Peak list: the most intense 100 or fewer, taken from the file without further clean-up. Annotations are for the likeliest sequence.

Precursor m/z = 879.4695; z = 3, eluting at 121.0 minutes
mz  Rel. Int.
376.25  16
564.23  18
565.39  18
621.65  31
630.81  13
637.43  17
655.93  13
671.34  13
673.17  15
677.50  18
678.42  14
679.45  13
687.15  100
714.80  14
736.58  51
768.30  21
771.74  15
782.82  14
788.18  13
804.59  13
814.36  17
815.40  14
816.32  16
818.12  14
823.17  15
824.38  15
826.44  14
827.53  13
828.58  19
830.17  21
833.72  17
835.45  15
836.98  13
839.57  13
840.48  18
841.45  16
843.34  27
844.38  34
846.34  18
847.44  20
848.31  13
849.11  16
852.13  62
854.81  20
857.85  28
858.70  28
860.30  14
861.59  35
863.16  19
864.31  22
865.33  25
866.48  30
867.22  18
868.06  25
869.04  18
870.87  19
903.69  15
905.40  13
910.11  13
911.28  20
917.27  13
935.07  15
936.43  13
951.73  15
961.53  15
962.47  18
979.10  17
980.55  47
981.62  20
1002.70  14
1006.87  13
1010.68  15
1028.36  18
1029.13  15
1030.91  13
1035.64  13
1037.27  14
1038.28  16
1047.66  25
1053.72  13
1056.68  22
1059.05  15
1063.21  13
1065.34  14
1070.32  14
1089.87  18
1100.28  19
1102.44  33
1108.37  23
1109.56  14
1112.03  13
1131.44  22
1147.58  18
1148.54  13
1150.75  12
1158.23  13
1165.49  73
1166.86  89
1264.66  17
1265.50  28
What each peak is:
564.23,y4
865.33,y7
1108.37,y9
1165.49,y10
816.32,b5
1131.44,b7
687.15,b9^2+
736.58,b10^2+
980.55,b15^2+
1158.23,b18^2+
1109.56,y9 isotope
Proposed peptides:
#1 VMLDK(+229.16)WEQIVGQDSTLEIFR | 99%
Mods: a TMT 6/10/11-plex tag on K5; Chemical formula: C116[13C]4H191N28[15N]O35S; Calculated mass: 2635.3883 Da; Explained intensity: 19%; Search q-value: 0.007; From protein: Cytochrome P450 4A12A (Cyp4a12a, Q91WL5); Location: 166-185; Residues the ladder does not order: V1-K5, W6-E7, Q8-I9, Q12-D13, S14-T15, E17-I18, F19-R20

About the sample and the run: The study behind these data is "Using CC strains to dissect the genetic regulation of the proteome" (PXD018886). Sample origin: Mus musculus. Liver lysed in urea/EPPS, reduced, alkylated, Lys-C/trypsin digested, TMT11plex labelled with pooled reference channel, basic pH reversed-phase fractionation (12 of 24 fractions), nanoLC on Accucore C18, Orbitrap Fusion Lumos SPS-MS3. Recorded for this sample: material: liver; strain: Collaborative Cross inbred strains (mixed); mixed: 10 Collaborative Cross mice of both sexes plus pooled reference channel. Protease: trypsin. Note that the data were acquired on Orbitrap Fusion Lumos with CID fragmentation. Fragment m/z values are accurate only to about 0.5.